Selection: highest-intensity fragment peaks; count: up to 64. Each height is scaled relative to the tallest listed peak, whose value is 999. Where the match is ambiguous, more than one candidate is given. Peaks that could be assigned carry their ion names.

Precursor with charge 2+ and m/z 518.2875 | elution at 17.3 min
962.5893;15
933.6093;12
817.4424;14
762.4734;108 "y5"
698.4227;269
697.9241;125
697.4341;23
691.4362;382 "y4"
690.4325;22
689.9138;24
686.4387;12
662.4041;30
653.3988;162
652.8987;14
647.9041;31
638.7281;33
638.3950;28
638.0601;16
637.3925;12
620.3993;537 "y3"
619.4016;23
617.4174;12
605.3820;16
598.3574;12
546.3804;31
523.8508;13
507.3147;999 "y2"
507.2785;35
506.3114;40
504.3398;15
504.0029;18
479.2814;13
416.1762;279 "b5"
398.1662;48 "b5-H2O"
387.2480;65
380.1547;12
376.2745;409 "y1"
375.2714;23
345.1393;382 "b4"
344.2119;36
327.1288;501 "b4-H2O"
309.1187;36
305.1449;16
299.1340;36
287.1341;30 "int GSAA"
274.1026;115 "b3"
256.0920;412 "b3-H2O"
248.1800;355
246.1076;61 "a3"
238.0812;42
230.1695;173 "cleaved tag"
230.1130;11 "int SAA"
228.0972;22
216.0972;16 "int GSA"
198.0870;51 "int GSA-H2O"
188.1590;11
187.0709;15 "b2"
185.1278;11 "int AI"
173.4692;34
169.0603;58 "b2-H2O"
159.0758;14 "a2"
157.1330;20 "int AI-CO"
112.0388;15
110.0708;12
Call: [+42.0106]-SGSAAIMK[+229.1629]
Posterior probability: 99%
Competing matches: none
Modified residues: acetylation on the N-terminus and a TMT 6/10/11-plex tag on K8
Error: -2.8 ppm
Backbone bonds with an ion: 6 of 7
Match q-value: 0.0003
Organism: Chaetomium thermophilum
Observed mass: 1034.560 Da

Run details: Organism: Thermochaetoides thermophila. Conditions of this sample: strain: CGMCC 3.17990; material: mycelium; medium: CCM medium; time: 3 days growth; temperature: 30, 50 and 55 °C mixed in one TMT set; fraction: 18. The digesting enzyme was trypsin. Note that the data were acquired on Q Exactive Plus with HCD fragmentation.